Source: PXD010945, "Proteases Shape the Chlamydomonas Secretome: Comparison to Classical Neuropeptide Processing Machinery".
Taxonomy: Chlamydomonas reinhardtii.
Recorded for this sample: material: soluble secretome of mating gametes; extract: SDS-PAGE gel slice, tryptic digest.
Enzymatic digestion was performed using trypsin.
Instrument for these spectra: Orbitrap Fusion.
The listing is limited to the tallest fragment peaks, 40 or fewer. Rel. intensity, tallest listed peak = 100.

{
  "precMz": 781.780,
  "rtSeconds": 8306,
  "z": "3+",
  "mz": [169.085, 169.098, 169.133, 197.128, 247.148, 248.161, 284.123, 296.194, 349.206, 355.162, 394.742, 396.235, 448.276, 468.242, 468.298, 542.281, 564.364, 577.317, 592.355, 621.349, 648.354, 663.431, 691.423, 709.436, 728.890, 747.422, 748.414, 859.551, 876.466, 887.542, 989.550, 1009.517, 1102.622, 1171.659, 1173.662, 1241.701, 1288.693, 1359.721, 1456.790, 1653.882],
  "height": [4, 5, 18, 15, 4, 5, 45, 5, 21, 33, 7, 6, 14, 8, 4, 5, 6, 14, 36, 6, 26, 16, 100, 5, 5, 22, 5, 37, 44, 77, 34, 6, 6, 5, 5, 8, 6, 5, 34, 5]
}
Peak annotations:
- 169.10: AP internal
- 169.13: PV-CO internal
- 197.13: PV internal
- 247.15: b(5)++
- 248.16: y(2)
- 284.12: PAD internal
- 296.19: PVV internal
- 349.21: y(3)
- 355.16: PADA internal
- 394.74: b(8)++
- 396.24: b(4)
- 448.28: y(4)
- 468.24: PADAL internal
- 564.36: a(6)
- 577.32: y(5)
- 592.36: b(6)
- 621.35: b(13)++
- 648.35: y(6)
- 663.43: a(7)
- 691.42: b(7)
- 728.89: y(14)++
- 747.42: y(7)
- 859.55: a(9)
- 876.47: y(8)
- 887.54: b(9)
- 989.55: y(9)
- 1102.62: y(10)
- 1173.66: y(11)
- 1241.70: b(13)
- 1288.69: y(12)
- 1359.72: y(13)
- 1456.79: y(14)
Best hit: RAPAPVVPVPADALLEVAEVTTK
Certainty: 99%
Modifications: none
Calculated monoisotopic mass: 2342.3209 Da
Bonds covered: 18 of 22
Protein match: C2H2-type domain-containing protein (CHLRE_03g152150v5, A8J2L0)
Measured neutral mass: 2342.318 Da
Order not shown by the fragments: R1-A4, T22-K23